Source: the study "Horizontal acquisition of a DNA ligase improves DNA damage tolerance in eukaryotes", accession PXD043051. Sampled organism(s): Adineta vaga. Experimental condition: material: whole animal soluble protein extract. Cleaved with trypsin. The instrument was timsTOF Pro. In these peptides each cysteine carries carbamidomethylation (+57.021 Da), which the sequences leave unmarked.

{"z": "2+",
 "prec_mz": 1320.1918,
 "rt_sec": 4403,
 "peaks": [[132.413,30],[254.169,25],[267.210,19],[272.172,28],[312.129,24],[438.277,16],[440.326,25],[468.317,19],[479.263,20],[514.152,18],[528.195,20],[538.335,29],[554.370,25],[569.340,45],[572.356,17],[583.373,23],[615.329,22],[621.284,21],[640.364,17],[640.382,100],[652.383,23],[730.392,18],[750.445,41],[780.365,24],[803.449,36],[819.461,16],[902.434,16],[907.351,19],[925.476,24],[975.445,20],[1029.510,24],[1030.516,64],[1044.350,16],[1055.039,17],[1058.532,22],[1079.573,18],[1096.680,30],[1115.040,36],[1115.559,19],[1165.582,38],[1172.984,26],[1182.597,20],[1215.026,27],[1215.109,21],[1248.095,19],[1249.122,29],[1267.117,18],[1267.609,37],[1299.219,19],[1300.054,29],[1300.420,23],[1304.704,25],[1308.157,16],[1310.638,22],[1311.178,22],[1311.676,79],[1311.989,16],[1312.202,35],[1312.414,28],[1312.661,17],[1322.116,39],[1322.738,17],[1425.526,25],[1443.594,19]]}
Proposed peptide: VLVVGNPANTNCYILAHYAPSIPR
Certainty: 90%
Also possible: none close
Formula: C119H187N33O33S
Calculated monoisotopic mass: 2638.3690 Da
Mass error: +0.0 ppm
Intensity explained: 26%
Bonds covered: 9 of 23
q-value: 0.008
Measured neutral mass: 2638.369 Da
Annotation:
y2: 272.172
b5: 468.317
y5: 569.340
y6: 640.382
b8: 750.445
y7: 803.449
y18++: 1029.510
b11: 1079.573
y20++: 1115.040
parent-H2O++: 1311.178
parent-NH3++: 1311.676